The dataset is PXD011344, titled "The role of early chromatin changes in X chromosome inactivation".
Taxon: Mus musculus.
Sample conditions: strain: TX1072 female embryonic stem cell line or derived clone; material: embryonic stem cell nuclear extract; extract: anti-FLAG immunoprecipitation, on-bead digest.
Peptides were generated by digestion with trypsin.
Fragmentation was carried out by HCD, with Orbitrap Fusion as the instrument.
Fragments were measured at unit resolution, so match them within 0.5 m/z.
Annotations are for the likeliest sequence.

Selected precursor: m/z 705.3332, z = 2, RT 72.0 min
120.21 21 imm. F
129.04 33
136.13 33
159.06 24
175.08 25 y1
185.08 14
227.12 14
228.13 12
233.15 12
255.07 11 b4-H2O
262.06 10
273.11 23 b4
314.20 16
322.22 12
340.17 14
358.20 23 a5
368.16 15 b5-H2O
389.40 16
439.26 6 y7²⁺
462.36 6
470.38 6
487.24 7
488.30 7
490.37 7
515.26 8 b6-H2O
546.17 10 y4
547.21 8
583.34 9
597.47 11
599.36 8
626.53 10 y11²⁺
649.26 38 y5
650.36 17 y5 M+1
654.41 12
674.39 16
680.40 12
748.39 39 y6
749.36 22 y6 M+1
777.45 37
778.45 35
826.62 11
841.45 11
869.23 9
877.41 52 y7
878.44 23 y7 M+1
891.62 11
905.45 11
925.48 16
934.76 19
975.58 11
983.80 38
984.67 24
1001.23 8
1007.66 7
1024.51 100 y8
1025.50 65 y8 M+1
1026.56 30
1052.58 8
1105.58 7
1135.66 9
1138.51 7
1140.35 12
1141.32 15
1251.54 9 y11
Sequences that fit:
  GTGGIFEVCWNAR (99%)
Precursor mass error: -2.8 ppm
Explained intensity: 44%
Bond coverage: 8 of 12
Organism: Mus musculus
Measured neutral mass: 1408.652 Da
Order taken from the database: G1-T2, W10-A12